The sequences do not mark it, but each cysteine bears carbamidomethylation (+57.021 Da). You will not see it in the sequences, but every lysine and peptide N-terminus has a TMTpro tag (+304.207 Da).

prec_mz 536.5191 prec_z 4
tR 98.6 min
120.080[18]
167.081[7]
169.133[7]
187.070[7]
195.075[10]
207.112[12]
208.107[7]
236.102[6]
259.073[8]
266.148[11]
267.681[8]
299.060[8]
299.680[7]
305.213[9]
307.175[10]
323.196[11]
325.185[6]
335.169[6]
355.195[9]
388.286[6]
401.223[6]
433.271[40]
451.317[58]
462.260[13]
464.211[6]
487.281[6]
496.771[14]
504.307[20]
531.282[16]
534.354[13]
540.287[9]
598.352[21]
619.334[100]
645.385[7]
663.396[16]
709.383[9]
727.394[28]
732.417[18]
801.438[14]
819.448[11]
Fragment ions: b(3) (619.33) | y(1) (451.32) | b(1) (433.27) | y(3) (727.39) | y(2) (598.35) | b(2) (504.31) | imm. F (120.08) | b(4) (732.42) | y(3)-CH4SO (663.40) | y(6)-H3PO4(2+) (496.77) | b(5)-H2O (801.44) | y(2)-CH4SO (534.35) | y(5)(2+) (462.26) | b(5) (819.45) | y(7)-H3PO4(2+) (540.29) | y(3)-H2O (709.38) | y(3)-H2O(2+) (355.20) | whole tag (305.21) | y(2)-CH4SO(2+) (267.68) | internal AD (187.07) | y(2)(2+) (299.68) | b(2)-NH3 (487.28)
Putative peptide: QADLSFSS(ph)PVEM(ox)K
Conf.: high, 95%
Alternatives: none in contention
Modified residues: phosphorylation on S8 and oxidation on M12
Formula: C78[13C]14H150N17[15N]4O32PS
Monoisotopic mass: 2142.0565 Da
Precursor neutral mass: 2142.047 Da
Order not fixed by the main ion series: F6-S8, P9-V10

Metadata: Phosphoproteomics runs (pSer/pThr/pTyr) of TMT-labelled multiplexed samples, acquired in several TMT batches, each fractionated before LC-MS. The sample: fraction: 6. Proteolysis: trypsin. Frag. method: HCD.